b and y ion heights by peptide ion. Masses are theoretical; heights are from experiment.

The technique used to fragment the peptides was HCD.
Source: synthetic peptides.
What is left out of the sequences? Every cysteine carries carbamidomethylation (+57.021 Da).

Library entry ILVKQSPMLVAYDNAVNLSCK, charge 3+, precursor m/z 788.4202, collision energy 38
147.113	34	y1+
227.175	65	b2+
307.143	62	y2+
326.244	14	b3+
383.745	33	b7++
394.175	92	y3+
449.265	13	b8++
505.807	14	b9++
507.260	46	y4+
582.397	16	b5+
621.302	93	y5+
669.429	45	b6+
720.371	54	y6+
791.408	23	y7+
897.523	100	b8+
905.451	32	y8+
1010.607	45	b9+
1020.478	36	y9+
1183.541	25	y10+
1254.578	26	y11+
1353.647	6	y12+

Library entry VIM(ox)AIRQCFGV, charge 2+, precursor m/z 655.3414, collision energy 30
213.160	81	b2+
360.195	45	b3+
494.757	27	b8++
766.366	26	y6+
828.476	25	b7+
879.451	37	y7+
950.488	100	y8+
988.507	31	b8+
1097.523	97	y9+

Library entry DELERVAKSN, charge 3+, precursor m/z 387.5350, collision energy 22
133.061	3	y1+
220.093	2	y2+
245.077	16	b2+
337.701	7	y6++
348.188	1	y3+
358.161	1	b3+
402.222	29	y7++
419.225	3	y4+
458.764	100	y8++
514.772	3	b9++
518.293	1	y5+
523.285	6	y9++
643.305	1	b5+